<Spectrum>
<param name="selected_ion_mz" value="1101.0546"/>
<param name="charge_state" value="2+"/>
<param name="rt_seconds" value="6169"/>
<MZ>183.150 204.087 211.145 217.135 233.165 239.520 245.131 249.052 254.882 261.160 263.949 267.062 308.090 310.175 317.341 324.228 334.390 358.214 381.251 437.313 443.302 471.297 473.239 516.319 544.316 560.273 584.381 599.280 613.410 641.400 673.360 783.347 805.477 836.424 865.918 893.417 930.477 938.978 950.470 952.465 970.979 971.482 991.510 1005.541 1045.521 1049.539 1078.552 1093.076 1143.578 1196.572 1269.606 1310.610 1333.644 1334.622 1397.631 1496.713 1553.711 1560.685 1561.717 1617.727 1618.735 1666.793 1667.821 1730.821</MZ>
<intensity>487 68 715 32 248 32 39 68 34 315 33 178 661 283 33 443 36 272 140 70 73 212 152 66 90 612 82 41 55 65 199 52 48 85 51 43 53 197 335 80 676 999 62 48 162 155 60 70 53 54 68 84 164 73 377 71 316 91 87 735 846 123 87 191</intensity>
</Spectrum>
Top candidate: IFPLLGYSNM(ox)VNYISYYK (confidence 99%)
PTMs: oxidation on M10 | Monoisotopic mass: 2200.0915 Da | Precursor error: +1.4 ppm | Matched intensity: 78% | Cleavages seen: 15 of 17 | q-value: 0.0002 | From protein: Hemelipoglycoprotein, putative (IscW_ISCW024299, B7PJC0) | Residues: 45-62 | Observed mass: 2200.095 Da | Order taken from the database: I1-F2, Y17-K18
Interpreted peaks:
183.150,int PL-CO
211.145,int PL
217.135,int FP-CO
233.165,a2
245.131,int FP
261.160,b2
310.175,y2
324.228,int PLL
358.214,b3
381.251,int PLLG
443.302,a4
471.297,b4
473.239,y3
544.316,int PLLGY
560.273,y4
584.381,b5
613.410,a6
641.400,b6
673.360,y5
836.424,y6
865.918,y14 2+
938.978,y16-CH4SO 2+
950.470,y7
970.979,y16 2+
971.482,y16 2+ isotope
1005.541,b9
1049.539,y8
1196.572,y9
1310.610,y10
1333.644,y11-CH4SO
1397.631,y11
1496.713,y12-CH4SO
1560.685,y12
1617.727,y13
1618.735,y13 isotope
1730.821,y14

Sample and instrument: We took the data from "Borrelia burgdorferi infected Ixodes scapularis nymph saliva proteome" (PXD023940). The study identifies saliva proteins secreted by Ixodes scapularis nymph ticks, uninfected or infected with Borrelia burgdorferi, to find candidates linked to Lyme disease transmission. Saliva was collected non-invasively from unfed nymphs, from nymphs fed on rabbits every 12 h through 72 h, and from replete-fed nymphs. Each time point was analysed by LC-MS/MS in triplicate. Sample details: organism: Ixodes scapularis; material: saliva. Enzyme used for proteolysis: trypsin. Acquisition instrument: Q Exactive.